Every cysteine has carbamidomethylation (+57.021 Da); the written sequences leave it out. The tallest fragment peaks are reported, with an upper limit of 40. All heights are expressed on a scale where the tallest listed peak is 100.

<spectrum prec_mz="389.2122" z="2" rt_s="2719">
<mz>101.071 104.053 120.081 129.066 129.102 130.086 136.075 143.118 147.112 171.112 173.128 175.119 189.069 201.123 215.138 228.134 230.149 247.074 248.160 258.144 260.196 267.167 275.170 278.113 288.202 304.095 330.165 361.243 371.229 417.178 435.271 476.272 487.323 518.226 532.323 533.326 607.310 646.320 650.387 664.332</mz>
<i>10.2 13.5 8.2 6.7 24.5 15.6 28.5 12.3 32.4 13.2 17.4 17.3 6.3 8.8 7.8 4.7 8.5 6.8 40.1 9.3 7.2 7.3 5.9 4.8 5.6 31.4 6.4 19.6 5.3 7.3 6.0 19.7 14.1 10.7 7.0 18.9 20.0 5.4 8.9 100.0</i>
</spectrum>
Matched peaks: 664.332 = y6+, 248.160 = y2+, 147.112 = y1+, 304.095 = int. GMD, 129.102 = y1-H2O+, 607.310 = y5+, 476.272 = y4+, 361.243 = y3+, 130.086 = y1-NH3+, 104.053 = immonium M, 171.112 = b2+, 143.118 = a2+, 230.149 = y2-H2O+, 215.138 = int. LT, 417.178 = b4+, 247.074 = int. MD, 330.165 = int. DLT, 189.069 = int. GM, 646.320 = y6-H2O+
Likeliest peptide: LGMDLTK 0.99
PTMs: none; Formula: C33H60N8O11S; Matched intensity: 65%; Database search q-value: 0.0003; Order taken from the database: none

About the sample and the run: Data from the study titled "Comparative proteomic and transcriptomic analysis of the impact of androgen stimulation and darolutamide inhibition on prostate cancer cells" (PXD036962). The sample was taken from Homo sapiens. Conditions of this sample: strain: VCaP; material: prostate cancer cell line. enzyme=trypsin. Instrument: Q Exactive Plus, HCD.